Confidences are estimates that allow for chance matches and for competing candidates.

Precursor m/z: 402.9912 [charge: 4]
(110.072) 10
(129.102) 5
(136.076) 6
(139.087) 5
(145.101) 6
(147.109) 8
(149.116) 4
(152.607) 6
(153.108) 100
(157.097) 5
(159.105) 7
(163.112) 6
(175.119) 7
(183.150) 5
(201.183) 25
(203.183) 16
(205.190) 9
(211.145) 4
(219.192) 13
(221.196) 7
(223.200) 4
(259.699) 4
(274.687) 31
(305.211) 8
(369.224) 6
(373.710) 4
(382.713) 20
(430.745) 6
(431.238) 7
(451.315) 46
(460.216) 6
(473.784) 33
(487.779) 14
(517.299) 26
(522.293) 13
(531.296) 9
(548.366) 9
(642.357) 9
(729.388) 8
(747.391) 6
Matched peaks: {"451.315": "y1", "548.366": "y2", "274.687": "y2^2+", "382.713": "b4^2+", "431.238": "b5^2+", "487.779": "b6^2+", "531.296": "b7^2+", "747.391": "b4-NH3", "373.710": "b4-H2O^2+", "522.293": "b7-H2O^2+", "305.211": "cleaved tag"}
Peptide: [+304.2054]-SSERPLSPK[+304.2054] (98%)
Formula: C56[13C]14H121N19[15N]2O21 | Calculated monoisotopic mass: 1607.9456 Da | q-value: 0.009 | Protein: Rac/Cdc42 guanine nucleotide exchange factor 6 (ARHGEF6, A0A452DK22) | Organism: Capra hircus | Order taken from the database: S1-R4

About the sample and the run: The analysed material came from Capra hircus. Sample conditions: strain: Anhui white goat; material: ovary; itraq mix: prepubertal and pubertal ovaries. Cleaved with trypsin. The mass spectrometer used for acquisition was Q Exactive HF.